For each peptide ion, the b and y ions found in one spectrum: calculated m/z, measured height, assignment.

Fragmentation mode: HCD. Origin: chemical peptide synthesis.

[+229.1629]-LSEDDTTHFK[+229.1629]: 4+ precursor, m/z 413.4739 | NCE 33
262.176	1	y2++
330.705	66	y3++
376.276	60	y1+
381.229	22	y4++
430.286	19	b2+
431.753	19	y5++
489.266	30	y6++
523.344	100	y2+
546.780	19	y7++
559.329	4	b3+
611.301	10	y8++
660.403	25	y3+
761.451	3	y4+

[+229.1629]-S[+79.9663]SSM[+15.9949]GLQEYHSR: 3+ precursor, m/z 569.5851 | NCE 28
175.119	15	y1+
200.109	8	y3++
262.151	27	y2+
281.640	12	y4++
346.162	5	y5++
397.169	7	b1+
399.210	33	y3+
410.191	17	y6++
466.733	10	y7++
484.201	3	b2+
495.244	11	y8++
562.273	59	y4+
568.761	5	y9++
571.233	10	b3+
691.316	77	y5+
718.268	11	b4+
723.302	3	b10++
775.289	100	b5+
819.374	95	y6+
888.374	26	b6+
989.480	11	y8+
1016.432	4	b7+
1145.475	4	b8+

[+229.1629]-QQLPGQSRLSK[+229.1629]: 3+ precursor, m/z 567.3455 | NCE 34
288.700	3	y3++
358.229	79	b1+
366.750	6	y4++
376.276	31	y1+
410.266	9	y5++
463.308	76	y2+
474.295	4	y6++
486.287	84	b2+
502.806	6	y7++
551.333	99	y8++
562.822	38	b8++
576.392	53	y3+
599.371	100	b3+
607.875	26	y9++
619.364	3	b9++
662.880	7	b10++
671.904	73	y10++
753.446	9	b5+
881.504	6	b6+
968.536	2	b7+
1101.658	8	y8+

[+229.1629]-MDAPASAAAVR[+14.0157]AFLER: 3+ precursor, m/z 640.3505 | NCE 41
175.119	100	y1+
304.162	7	y2+
361.211	13	b1+
476.238	80	b2+
547.275	96	b3+
564.314	11	y4+
635.351	33	y5+
642.850	5	b11++
644.328	9	b4+
678.369	11	b12++
686.888	20	y13++
715.365	30	b5+
722.407	64	y14++
751.903	9	b13++
779.920	11	y15++
802.397	15	b6+
808.445	6	b14++
872.966	15	b15++
873.434	26	b7+
944.471	19	b8+

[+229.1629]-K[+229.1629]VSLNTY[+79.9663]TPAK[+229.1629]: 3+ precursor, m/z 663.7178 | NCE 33
272.686	19	y3++
294.218	7	b1++
323.210	6	y4++
343.752	15	b2++
376.276	23	y1+
387.268	22	b3++
443.810	28	b4++
447.313	10	y2+
495.249	3	y6++
500.831	63	b5++
544.366	100	y3+
551.355	39	b6++
552.270	1	y7++
587.428	5	b1+
645.413	36	y4+
672.870	40	b7++
686.497	3	b2+
723.394	40	b8++
771.920	1	b9++
773.529	3	b3+
807.439	3	b10++
886.613	3	b4+
888.443	9	y5+
989.491	10	y6+
1000.656	4	b5+
1101.703	1	b6+
1103.534	6	y7+
1216.618	1	y8+
1303.650	2	y9+
1445.781	1	b8+

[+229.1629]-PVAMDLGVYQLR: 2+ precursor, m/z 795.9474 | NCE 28
175.119	43	y1+
426.291	36	b2+
497.328	29	b3+
628.369	7	b4+
735.415	14	y6+
743.396	71	b5+
848.499	100	y7+
856.480	14	b6+
913.501	43	b7+
963.526	14	y8+
1012.570	43	b8+
1094.566	21	y9+
1165.603	43	y10+
1175.633	14	b9+
1264.672	14	y11+
1303.692	14	b10+
1416.776	14	b11+

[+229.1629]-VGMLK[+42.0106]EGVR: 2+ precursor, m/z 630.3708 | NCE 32
175.119	67	y1+
274.187	2	y2+
329.239	68	b1+
331.209	100	y3+
386.260	17	b2+
400.749	21	b5++
460.251	8	y4+
465.270	10	b6++
493.781	11	b7++
517.301	35	b3+
743.441	15	y6+
800.490	40	b5+
874.482	11	y7+
929.533	64	b6+
931.503	95	y8+
986.554	40	b7+
1085.623	25	b8+